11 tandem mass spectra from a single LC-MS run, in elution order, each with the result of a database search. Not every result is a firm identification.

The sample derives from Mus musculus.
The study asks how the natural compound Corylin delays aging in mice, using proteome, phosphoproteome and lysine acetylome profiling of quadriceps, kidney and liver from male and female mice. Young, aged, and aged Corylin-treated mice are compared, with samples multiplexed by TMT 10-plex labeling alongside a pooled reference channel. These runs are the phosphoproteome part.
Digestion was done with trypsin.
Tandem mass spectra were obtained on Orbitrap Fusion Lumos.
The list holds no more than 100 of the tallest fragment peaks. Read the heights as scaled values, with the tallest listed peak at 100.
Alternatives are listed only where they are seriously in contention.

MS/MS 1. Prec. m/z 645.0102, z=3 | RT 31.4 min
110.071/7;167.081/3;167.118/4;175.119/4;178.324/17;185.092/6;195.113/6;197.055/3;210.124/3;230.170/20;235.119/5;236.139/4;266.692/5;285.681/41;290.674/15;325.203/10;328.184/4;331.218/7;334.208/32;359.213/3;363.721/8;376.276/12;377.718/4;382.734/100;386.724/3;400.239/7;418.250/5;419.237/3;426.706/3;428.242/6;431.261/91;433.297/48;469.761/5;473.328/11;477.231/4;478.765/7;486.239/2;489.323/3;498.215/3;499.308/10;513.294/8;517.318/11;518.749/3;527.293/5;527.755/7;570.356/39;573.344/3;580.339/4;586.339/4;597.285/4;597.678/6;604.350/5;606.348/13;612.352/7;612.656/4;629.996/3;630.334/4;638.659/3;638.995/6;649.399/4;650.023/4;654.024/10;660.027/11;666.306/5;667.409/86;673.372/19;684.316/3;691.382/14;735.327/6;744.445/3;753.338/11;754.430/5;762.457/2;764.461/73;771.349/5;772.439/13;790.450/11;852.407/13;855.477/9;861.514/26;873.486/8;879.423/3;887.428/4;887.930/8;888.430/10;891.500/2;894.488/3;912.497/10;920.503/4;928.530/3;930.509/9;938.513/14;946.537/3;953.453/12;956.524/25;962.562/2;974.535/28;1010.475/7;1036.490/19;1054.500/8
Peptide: [+229.1629]-TS[+79.9663]VSSVTTPPPHGK[+229.1629]
Conf.: leaning
Not ruled out: [+229.1629]-TSVS[+79.9663]SVTTPPPHGK[+229.1629] [doubtful]; [+229.1629]-T[+79.9663]SVSSVTTPPPHGK[+229.1629] [doubtful]; [+229.1629]-TSVSS[+79.9663]VTTPPPHGK[+229.1629] [doubtful]
Assignments under the best match: imm H (110.071), PP-CO internal (167.118), PP internal (195.113), cleaved tag (230.170), PH internal (235.119), y3²⁺ (285.681), b1 (331.218), y4²⁺ (334.208), y1 (376.276), y5²⁺ (382.734), b2-H3PO4 (400.239), y6²⁺ (431.261), y2 (433.297), b2 (498.215), b3-H3PO4 (499.308), y3 (570.356), b4-H3PO4 (586.339), b3 (597.285), prec-H3PO4³⁺ (612.352), y4-H2O (649.399), b4-H2O (666.306), y4 (667.409), b5-H3PO4 (673.372), b4 (684.316), b5-H2O (753.338), y5 (764.461), b5 (771.349), b6-H3PO4 (772.439), b6-H2O (852.407), y6 (861.514), b7-H3PO4 (873.486), b7-H2O (953.453), y7 (962.562), b8-H3PO4 (974.535), b8-H2O (1054.500)

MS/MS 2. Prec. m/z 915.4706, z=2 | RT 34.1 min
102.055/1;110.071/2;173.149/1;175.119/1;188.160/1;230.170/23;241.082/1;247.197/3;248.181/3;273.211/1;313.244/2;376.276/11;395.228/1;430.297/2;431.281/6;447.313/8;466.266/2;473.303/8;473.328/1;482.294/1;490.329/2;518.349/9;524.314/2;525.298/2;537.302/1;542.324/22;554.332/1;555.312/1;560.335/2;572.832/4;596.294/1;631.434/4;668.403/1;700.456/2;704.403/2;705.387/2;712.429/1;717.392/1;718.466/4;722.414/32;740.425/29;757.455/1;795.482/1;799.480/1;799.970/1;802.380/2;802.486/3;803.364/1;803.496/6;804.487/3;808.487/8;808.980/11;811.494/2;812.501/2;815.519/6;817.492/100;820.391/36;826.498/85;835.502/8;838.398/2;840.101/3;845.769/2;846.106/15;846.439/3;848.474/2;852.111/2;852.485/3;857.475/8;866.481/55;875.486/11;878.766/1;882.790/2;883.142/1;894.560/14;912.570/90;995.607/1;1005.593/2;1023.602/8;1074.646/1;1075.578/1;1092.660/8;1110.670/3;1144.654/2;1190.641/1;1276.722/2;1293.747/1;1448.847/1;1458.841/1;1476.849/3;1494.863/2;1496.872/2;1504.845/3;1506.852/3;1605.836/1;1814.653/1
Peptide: [+229.1629]-SRS[+79.9663]PT[+79.9663]PPSIAAK[+229.1629]
Conf.: fairly confident
Not ruled out: [+229.1629]-S[+79.9663]RSPT[+79.9663]PPSIAAK[+229.1629] [doubtful]
Assignments under the best match: cleaved tag (230.170), y1 (376.276), PPSI internal (395.228), y2 (447.313), PPSIA internal (466.266), b2 (473.303), y3 (518.349), PPSIAA internal (537.302), b3-H3PO4 (542.324), y4 (631.434), y5-H2O (700.456), y5 (718.466), y6 (815.519), b5-H3PO4 (820.391), prec-H3PO4²⁺ (866.481), y7-H2O (894.560), y7 (912.570), y8-H3PO4 (995.607), y8-H2O (1075.578), y9-H3PO4 (1092.660), y9 (1190.641)

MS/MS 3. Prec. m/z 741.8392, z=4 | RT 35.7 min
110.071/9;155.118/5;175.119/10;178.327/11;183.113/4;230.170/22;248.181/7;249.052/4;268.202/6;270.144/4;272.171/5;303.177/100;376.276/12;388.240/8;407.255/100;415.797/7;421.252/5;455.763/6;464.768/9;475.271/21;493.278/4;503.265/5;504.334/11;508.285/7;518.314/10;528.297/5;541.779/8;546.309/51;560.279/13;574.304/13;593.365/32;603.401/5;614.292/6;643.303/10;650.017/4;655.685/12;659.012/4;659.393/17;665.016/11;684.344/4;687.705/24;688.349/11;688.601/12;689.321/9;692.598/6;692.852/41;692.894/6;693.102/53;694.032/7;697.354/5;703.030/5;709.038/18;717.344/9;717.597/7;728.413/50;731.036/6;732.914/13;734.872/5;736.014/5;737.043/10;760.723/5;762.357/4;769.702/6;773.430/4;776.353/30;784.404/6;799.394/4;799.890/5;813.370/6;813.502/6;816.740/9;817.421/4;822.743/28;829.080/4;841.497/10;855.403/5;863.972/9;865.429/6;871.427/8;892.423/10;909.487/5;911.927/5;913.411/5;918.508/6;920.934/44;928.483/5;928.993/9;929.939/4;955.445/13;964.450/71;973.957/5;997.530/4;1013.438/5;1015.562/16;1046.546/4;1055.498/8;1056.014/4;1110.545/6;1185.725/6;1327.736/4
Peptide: [+229.1629]-SASALS[+79.9663]ISGGEEK[+229.1629]S[+79.9663]EHSEAADQR
Conf.: confident
Assignments: imm H (110.071), y1 (175.119), cleaved tag (230.170), y2 (303.177), b2 (388.240), b3 (475.271), a4 (518.314), b4-H2O (528.297), b4 (546.309), y5 (560.279), b5 (659.393), y6 (689.321), prec-H3PO4⁴⁺ (717.344), prec-H3PO4⁴⁺+i (717.597), b6-H3PO4 (728.413), y11-H3PO4²⁺ (734.872), y7 (776.353), y12-H3PO4²⁺ (799.394), y12-H3PO4²⁺+i (799.890), b7-H3PO4 (841.497), y14-H3PO4²⁺ (892.423), y8 (913.411), y15-H3PO4²⁺ (920.934), y16-H3PO4²⁺ (964.450), y16²⁺ (1013.438)

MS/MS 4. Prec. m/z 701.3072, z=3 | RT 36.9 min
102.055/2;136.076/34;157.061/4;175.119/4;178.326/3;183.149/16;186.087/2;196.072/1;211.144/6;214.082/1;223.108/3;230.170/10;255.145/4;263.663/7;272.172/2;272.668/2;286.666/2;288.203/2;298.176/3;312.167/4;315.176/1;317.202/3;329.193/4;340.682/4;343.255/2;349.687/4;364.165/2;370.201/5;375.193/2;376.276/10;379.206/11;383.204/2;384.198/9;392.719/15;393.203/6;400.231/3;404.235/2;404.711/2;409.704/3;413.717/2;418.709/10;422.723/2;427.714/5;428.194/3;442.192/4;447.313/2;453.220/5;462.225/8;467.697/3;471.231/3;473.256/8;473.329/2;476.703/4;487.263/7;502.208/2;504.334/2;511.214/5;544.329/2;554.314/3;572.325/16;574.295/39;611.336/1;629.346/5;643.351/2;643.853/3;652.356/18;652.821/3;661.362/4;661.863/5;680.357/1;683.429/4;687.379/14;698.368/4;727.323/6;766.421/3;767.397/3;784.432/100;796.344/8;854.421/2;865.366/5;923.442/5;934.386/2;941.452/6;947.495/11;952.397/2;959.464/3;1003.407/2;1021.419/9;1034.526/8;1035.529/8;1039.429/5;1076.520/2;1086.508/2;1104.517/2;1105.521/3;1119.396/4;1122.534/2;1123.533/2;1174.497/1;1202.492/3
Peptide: [+229.1629]-SSS[+79.9663]VGS[+79.9663]SSSYPISSAGPR
Conf.: leaning
Not ruled out: [+229.1629]-SSS[+79.9663]VGSS[+79.9663]SSYPISSAGPR [doubtful]
Assignments under the best match: imm Y (136.076), y1 (175.119), PI-CO internal (183.149), PI internal (211.144), cleaved tag (230.170), y2-NH3 (255.145), y2 (272.172), PIS internal (298.176), y3-NH3 (312.167), b1 (317.202), y3 (329.193), y4-NH3 (383.204), y8²⁺ (392.719), y4 (400.231), b2 (404.235), b3-H3PO4 (473.256), y5 (487.263), b4-H3PO4 (572.325), y6 (574.295), b5-H3PO4 (629.346), y7 (687.379), b5 (727.323), y8-H2O (766.421), y8 (784.432), b6-H3PO4 (796.344), y9 (947.495), y10 (1034.526), y10+i (1035.529)

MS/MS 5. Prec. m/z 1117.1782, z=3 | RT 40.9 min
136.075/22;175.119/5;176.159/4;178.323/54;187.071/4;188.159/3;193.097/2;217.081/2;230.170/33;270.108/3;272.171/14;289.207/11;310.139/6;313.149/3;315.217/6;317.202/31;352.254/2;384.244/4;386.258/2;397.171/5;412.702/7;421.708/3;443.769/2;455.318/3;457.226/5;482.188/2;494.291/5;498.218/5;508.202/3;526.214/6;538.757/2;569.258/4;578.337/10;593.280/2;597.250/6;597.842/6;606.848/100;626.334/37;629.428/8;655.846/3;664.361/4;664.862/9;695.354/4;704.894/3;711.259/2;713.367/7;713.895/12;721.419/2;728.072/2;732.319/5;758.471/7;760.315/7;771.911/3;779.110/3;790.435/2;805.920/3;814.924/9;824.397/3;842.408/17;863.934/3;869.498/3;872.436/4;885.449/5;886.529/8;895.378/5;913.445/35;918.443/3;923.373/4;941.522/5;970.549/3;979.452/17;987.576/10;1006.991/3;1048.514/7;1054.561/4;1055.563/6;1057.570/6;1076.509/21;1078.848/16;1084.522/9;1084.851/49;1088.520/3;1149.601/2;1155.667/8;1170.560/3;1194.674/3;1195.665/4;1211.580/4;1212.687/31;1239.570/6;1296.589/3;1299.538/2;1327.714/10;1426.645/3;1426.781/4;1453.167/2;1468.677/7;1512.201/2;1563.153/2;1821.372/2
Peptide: [+229.1629]-SPPDSEAYYGET[+79.9663]DSDVDGPATQEK[+229.1629]PR
Conf.: leaning
Not ruled out: [+229.1629]-SPPDSEAYYGETDS[+79.9663]DVDGPATQEK[+229.1629]PR [doubtful]
Assignments under the best match: imm Y (136.075), y1 (175.119), GE internal (187.071), SE internal (217.081), cleaved tag (230.170), DGP internal (270.108), y2 (272.171), a1 (289.207), PPD internal (310.139), y3²⁺ (315.217), b1 (317.202), a2 (386.258), PPDS internal (397.171), y5²⁺ (443.769), K[+229.1629]P internal (455.318), y6²⁺ (494.291), PPDSE internal (526.214), y8²⁺ (578.337), PPDSEA internal (597.250), y9-H2O²⁺ (597.842), y9²⁺ (606.848), b4 (626.334), y3 (629.428), y10-NH3²⁺ (655.846), y10²⁺ (664.361), b5-H2O (695.354), y11-H2O²⁺ (704.894), b5 (713.367), y11²⁺ (713.895), y4 (758.471), y13-H2O²⁺ (805.920), y13²⁺ (814.924), b6-H2O (824.397), b6 (842.408), y5-NH3 (869.498), y14²⁺ (872.436), a7 (885.449), y5 (886.529), b7 (913.445), y6-NH3 (970.549), y6 (987.576), y17-H3PO4²⁺ (1006.991), a8 (1048.514), b8 (1076.509), prec-H3PO4³⁺ (1084.522), y18-H3PO4²⁺ (1088.520), y8 (1155.667), y9-H2O (1194.674), y9-NH3 (1195.665), a9 (1211.580), y9 (1212.687), b9 (1239.570), b10 (1296.589), y10 (1327.714), y11 (1426.781)

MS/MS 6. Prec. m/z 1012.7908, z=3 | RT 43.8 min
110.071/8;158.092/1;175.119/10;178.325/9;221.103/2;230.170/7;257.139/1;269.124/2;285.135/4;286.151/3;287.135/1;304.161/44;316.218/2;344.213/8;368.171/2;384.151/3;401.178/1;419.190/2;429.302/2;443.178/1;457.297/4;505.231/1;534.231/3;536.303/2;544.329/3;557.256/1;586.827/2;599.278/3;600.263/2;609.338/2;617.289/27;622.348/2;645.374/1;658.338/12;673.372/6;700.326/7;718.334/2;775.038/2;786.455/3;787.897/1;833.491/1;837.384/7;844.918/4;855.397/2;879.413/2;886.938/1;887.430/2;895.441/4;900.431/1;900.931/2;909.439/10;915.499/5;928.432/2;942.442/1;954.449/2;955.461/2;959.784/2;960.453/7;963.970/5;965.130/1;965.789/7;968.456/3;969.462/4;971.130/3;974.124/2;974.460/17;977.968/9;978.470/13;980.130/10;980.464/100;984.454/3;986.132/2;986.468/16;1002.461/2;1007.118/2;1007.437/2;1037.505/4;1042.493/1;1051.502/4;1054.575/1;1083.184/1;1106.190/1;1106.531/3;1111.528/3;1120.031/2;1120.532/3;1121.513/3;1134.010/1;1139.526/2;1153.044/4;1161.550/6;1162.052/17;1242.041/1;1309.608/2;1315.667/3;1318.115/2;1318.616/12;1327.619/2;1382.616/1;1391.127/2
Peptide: [+229.1629]-NLSELEREDSTANEHFHT[+79.9663]PTDER
Conf.: confident
Assignments: imm H (110.071), y1-NH3 (158.092), y1 (175.119), cleaved tag (230.170), HF-CO internal (257.139), HF internal (285.135), y2-H2O (286.151), y2-NH3 (287.135), y2 (304.161), a1 (316.218), b1 (344.213), y3-H2O (401.178), y3 (419.190), a2 (429.302), PTDE internal (443.178), b2 (457.297), b7²⁺ (536.303), b3 (544.329), y5-H2O (599.278), y5-NH3 (600.263), y5 (617.289), a4 (645.374), b9²⁺ (658.338), b4 (673.372), y6-H3PO4 (700.326), b5 (786.455), b12²⁺ (787.897), y7-H3PO4 (837.384), b13²⁺ (844.918), b14-H2O²⁺ (900.431), b14-NH3²⁺ (900.931), b14²⁺ (909.439), b6 (915.499), b15-NH3²⁺ (969.462), b15²⁺ (977.968), b15²⁺+i (978.470), prec-H3PO4³⁺ (980.130), y8-H3PO4 (984.454), prec-NH3³⁺ (1007.118), b16-H2O²⁺ (1042.493), b16²⁺ (1051.502), b7-NH3 (1054.575), b17-NH3²⁺ (1111.528), b17²⁺ (1120.031), b17²⁺+i (1120.532), y9-H3PO4 (1121.513), b18-H3PO4²⁺ (1161.550), b18-H3PO4²⁺+i (1162.052), b9 (1315.667), b21-H3PO4²⁺ (1318.115)

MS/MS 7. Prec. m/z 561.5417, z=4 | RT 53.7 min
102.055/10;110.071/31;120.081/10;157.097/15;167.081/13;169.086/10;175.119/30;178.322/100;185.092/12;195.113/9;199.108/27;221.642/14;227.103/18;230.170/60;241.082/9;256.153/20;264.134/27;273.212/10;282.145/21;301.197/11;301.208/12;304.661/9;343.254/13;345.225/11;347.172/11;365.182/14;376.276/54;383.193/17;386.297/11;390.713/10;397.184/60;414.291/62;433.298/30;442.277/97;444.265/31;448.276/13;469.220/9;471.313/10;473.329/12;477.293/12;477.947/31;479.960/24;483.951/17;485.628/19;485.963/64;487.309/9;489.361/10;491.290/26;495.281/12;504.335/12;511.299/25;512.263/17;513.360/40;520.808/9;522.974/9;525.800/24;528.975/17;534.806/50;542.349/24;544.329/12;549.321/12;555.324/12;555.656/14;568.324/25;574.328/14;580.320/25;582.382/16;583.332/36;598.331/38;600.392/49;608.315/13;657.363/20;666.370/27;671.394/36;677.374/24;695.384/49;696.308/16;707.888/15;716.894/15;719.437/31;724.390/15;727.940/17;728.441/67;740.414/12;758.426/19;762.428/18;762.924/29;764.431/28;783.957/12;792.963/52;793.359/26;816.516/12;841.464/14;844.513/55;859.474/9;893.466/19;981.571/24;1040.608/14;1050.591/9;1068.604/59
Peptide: [+229.1629]-AIVSPFHSPPSTPSS[+79.9663]PGIR
Conf.: confident
Assignments: imm H (110.071), imm F (120.081), SP-CO internal (157.097), SP-H2O internal (167.081), y1 (175.119), SP internal (185.092), PP internal (195.113), TP internal (199.108), y4²⁺ (221.642), cleaved tag (230.170), y5-H3PO4²⁺ (256.153), SPP-H2O internal (264.134), a1 (273.212), SPP internal (282.145), b1 (301.208), y3 (345.225), PPST internal (383.193), a2 (386.297), y7²⁺ (397.184), b2 (414.291), y4 (442.277), SPFH internal (469.220), b7²⁺ (491.290), y5-H3PO4 (511.299), b3 (513.360), b8-H2O²⁺ (525.800), b8²⁺ (534.806), b9-H2O²⁺ (574.328), b4-H2O (582.382), b9²⁺ (583.332), y6-H3PO4 (598.331), b4 (600.392), b11-H2O²⁺ (666.370), y7-H3PO4 (695.384), y6 (696.308), b12-H2O²⁺ (716.894), y7 (793.359), a6 (816.516), b6 (844.513), b7 (981.571), a8 (1040.608), b8-H2O (1050.591), b8 (1068.604)

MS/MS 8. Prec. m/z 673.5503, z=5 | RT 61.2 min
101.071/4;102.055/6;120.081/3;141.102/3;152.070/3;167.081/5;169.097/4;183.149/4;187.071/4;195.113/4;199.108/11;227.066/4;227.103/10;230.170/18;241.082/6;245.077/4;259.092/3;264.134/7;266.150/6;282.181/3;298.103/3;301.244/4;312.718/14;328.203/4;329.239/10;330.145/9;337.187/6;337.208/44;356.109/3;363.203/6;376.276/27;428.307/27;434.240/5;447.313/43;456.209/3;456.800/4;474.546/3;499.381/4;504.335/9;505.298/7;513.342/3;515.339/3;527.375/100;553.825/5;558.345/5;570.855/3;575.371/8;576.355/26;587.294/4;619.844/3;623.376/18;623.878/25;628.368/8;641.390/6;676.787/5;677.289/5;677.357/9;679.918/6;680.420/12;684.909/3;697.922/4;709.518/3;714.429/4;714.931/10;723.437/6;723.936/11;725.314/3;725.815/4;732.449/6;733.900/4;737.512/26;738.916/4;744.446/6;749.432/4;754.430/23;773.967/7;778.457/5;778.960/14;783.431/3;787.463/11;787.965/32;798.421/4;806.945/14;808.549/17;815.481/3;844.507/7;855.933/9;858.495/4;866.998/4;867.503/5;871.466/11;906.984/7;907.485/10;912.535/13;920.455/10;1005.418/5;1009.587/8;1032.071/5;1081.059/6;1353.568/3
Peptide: [+229.1629]-VVVPIAPTYRS[+79.9663]PGPS[+79.9663]PYSPPPAAPEAK[+229.1629]
Conf.: tentative
Not ruled out: [+229.1629]-VVVPIAPTYRS[+79.9663]PGPSPYS[+79.9663]PPPAAPEAK[+229.1629] [doubtful]; [+229.1629]-VVVPIAPT[+79.9663]YRSPGPS[+79.9663]PYSPPPAAPEAK[+229.1629] [doubtful]
Assignments under the best match: imm E (102.055), AP-CO internal (141.102), AP internal (169.097), PP internal (195.113), PT internal (199.108), PE internal (227.103), cleaved tag (230.170), PPA internal (266.150), PIA internal (282.181), a1 (301.244), y4-H2O²⁺ (328.203), b1 (329.239), PPAA internal (337.187), y4²⁺ (337.208), PPPA internal (363.203), y1 (376.276), b2 (428.307), PPPAA internal (434.240), y2 (447.313), a3 (499.381), y8²⁺ (505.298), b3 (527.375), y9²⁺ (553.825), y3-H2O (558.345), y3 (576.355), b11-H3PO4²⁺ (697.922), a5 (709.518), b5 (737.512), y5 (744.446), b6 (808.549), y6 (815.481), b15-H3PO4²⁺ (906.984), b15-H3PO4²⁺+i (907.485), y7 (912.535), y8 (1009.587)

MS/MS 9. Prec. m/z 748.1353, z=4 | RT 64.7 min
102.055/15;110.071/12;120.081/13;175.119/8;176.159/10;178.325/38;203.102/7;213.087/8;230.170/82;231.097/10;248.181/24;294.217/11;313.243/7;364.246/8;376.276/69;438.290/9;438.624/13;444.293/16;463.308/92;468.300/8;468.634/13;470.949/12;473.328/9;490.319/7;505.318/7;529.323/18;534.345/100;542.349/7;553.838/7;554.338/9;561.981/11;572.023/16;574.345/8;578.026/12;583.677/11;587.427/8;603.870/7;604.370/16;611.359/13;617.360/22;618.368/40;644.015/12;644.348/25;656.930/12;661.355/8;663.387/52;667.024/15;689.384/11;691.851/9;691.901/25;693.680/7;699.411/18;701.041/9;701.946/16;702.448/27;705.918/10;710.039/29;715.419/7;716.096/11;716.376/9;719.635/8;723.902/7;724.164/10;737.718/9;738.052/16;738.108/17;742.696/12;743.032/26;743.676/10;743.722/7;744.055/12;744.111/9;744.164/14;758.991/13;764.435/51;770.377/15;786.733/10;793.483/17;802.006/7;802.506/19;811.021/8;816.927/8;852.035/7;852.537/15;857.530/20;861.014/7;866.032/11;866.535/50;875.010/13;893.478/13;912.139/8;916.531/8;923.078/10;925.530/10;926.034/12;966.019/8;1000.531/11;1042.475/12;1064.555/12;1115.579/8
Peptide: [+229.1629]-K[+229.1629]AS[+79.9663]LK[+229.1629]DSGEYTC[+45.9877]ETEASK[+229.1629]
Conf.: confident
Assignments: imm E (102.055), cleaved tag (230.170), b1²⁺ (294.217), b3-H3PO4²⁺ (364.246), y1 (376.276), y2 (463.308), b6³⁺ (470.949), y3 (534.345), b9³⁺ (561.981), b1 (587.427), b6-H3PO4²⁺ (656.930), y4 (663.387), b6²⁺ (705.918), b13³⁺ (742.696), b13³⁺+i (743.032), y5 (764.435), b9-H3PO4²⁺ (793.483), b10-H3PO4²⁺ (875.010), y6 (893.478), b11-H3PO4²⁺ (925.530), b11-H3PO4²⁺+i (926.034), y7 (1042.475), b13-H3PO4²⁺ (1064.555)

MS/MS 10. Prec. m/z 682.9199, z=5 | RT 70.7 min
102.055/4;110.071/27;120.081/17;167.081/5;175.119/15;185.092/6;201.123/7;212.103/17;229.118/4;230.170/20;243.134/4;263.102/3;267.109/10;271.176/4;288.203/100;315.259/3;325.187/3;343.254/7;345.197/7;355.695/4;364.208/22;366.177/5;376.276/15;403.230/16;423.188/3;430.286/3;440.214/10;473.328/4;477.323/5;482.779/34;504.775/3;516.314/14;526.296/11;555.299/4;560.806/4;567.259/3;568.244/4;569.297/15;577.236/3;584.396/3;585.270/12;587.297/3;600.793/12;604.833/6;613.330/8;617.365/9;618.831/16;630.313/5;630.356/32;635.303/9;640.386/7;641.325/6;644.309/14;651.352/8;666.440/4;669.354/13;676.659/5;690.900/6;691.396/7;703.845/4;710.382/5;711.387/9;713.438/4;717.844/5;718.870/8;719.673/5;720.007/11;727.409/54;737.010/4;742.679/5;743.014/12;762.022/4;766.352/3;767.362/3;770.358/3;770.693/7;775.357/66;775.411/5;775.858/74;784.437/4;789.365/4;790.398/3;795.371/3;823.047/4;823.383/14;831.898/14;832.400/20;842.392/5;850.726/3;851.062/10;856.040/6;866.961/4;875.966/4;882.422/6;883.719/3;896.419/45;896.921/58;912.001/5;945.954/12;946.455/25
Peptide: [+229.1629]-DK[+229.1629]FDSC[+45.9877]SFDLEVHESTGTT[+79.9663]PNIDIR
Conf.: tentative
Not ruled out: [+229.1629]-DK[+229.1629]FDSC[+45.9877]SFDLEVHES[+79.9663]TGTTPNIDIR [doubtful]; [+229.1629]-DK[+229.1629]FDSC[+45.9877]SFDLEVHEST[+79.9663]GTTPNIDIR [doubtful]; [+229.1629]-DK[+229.1629]FDSC[+45.9877]SFDLEVHESTGT[+79.9663]TPNIDIR [doubtful]
Assignments under the best match: imm E (102.055), imm H (110.071), imm F (120.081), y1 (175.119), DL-CO internal (201.123), PN internal (212.103), DL internal (229.118), cleaved tag (230.170), LE internal (243.134), FD internal (263.102), HE internal (267.109), y2-NH3 (271.176), y2 (288.203), PNI internal (325.187), b1 (345.197), y6-NH3²⁺ (355.695), y6²⁺ (364.208), EVH internal (366.177), y3 (403.230), PNID internal (440.214), b4²⁺ (482.779), y4 (516.314), b5²⁺ (526.296), b6²⁺ (600.793), y5-NH3 (613.330), y5 (630.356), b7-H2O²⁺ (635.303), b7²⁺ (644.309), b13³⁺ (676.659), y6-NH3 (710.382), b8²⁺ (717.844), b14³⁺ (719.673), b14³⁺+i (720.007), y6 (727.409), b9-H2O²⁺ (766.352), b9²⁺ (775.357), b9²⁺+i (775.858), b10-NH3²⁺ (823.383), b10²⁺ (831.898), b10²⁺+i (832.400), b11²⁺ (896.419), b11²⁺+i (896.921), b12²⁺ (945.954), b12²⁺+i (946.455)

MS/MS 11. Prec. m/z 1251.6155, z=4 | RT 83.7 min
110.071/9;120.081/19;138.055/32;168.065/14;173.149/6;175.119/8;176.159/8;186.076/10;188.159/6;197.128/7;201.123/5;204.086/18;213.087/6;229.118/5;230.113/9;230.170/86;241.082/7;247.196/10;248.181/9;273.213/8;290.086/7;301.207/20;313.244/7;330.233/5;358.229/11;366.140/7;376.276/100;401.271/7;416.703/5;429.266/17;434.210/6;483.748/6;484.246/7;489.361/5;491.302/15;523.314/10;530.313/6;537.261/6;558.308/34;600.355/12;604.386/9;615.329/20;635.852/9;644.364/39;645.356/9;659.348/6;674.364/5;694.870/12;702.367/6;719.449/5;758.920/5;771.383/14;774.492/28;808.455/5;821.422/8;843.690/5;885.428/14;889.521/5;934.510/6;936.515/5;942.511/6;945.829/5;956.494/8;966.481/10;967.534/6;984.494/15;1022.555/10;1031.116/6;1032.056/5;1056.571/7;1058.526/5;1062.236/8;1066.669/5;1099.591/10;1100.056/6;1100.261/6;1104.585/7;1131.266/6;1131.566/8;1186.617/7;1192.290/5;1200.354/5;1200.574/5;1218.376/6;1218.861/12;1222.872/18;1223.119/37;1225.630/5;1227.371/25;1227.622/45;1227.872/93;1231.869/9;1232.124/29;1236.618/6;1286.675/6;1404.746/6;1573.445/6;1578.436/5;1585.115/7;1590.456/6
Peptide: [+229.1629]-AGAEGSS[+79.9663]NVFSMFDQTQIQEFK[+229.1629]EAFTVIDQNRDGIIDK[+229.1629]
Conf.: leaning
Not ruled out: [+229.1629]-AGAEGS[+79.9663]SNVFSMFDQTQIQEFK[+229.1629]EAFTVIDQNRDGIIDK[+229.1629] [doubtful]
Assignments under the best match: imm F (120.081), cleaved tag (230.170), a1 (273.213), b1 (301.207), a2 (330.233), b2 (358.229), y1 (376.276), a3 (401.271), b3 (429.266), y2 (491.302), y7²⁺ (523.314), a4 (530.313), b4 (558.308), y3 (604.386), b5 (615.329), y9-NH3²⁺ (635.852), y9²⁺ (644.364), y15³⁺ (645.356), a6 (674.364), b6 (702.367), b7-H3PO4 (771.383), y5 (774.492), b8-H3PO4 (885.428), y6 (889.521), y15²⁺ (967.534), b9-H3PO4 (984.494), y22³⁺ (1022.555), y16²⁺ (1032.056), b10-H3PO4 (1131.566)